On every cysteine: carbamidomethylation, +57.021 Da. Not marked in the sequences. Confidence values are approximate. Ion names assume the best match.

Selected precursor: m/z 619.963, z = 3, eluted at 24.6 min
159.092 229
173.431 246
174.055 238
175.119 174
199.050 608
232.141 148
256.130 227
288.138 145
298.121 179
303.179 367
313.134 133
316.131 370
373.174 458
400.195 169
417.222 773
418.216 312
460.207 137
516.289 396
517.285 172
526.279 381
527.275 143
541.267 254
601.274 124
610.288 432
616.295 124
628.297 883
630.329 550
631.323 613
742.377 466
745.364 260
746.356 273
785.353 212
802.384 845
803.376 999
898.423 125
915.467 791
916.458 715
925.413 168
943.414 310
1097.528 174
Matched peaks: none made
Putative IDs: no peptide assigned
Precursor neutral mass: 1856.867 Da

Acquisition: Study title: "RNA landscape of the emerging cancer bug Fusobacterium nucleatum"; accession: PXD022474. Sample source (organism): Fusobacterium nucleatum subsp. nucleatum ATCC 23726. Recorded for this sample: strain: ATCC 23726. Protein digestion was performed with trypsin. The spectra come from Orbitrap Fusion, and fragmentation was by HCD.